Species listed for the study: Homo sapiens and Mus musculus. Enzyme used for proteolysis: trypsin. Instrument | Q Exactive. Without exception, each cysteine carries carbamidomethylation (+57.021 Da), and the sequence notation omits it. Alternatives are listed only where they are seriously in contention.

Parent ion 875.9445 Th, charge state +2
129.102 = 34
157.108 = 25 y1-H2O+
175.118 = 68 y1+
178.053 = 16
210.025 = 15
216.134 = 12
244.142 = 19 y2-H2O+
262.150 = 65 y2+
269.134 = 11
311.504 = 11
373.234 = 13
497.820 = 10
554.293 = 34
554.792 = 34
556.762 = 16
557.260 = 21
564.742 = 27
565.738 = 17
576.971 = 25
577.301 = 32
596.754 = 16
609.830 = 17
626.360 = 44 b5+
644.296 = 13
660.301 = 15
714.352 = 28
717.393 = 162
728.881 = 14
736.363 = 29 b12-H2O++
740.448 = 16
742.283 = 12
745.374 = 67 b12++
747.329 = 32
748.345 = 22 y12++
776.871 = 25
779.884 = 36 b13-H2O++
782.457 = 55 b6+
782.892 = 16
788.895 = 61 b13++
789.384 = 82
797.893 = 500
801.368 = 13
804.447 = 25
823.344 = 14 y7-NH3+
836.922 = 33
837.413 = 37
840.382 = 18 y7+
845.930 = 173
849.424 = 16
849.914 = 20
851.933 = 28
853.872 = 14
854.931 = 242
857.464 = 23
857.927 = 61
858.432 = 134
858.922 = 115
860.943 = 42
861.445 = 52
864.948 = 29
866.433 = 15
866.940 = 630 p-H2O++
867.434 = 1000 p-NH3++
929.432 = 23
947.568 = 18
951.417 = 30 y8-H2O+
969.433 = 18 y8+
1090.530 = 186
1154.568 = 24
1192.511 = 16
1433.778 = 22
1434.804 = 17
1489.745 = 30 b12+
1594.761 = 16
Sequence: VRQLERENAELESR plus a sodium ion in place of a proton (+21.982 Da), site not determined
Estimated probability: 40%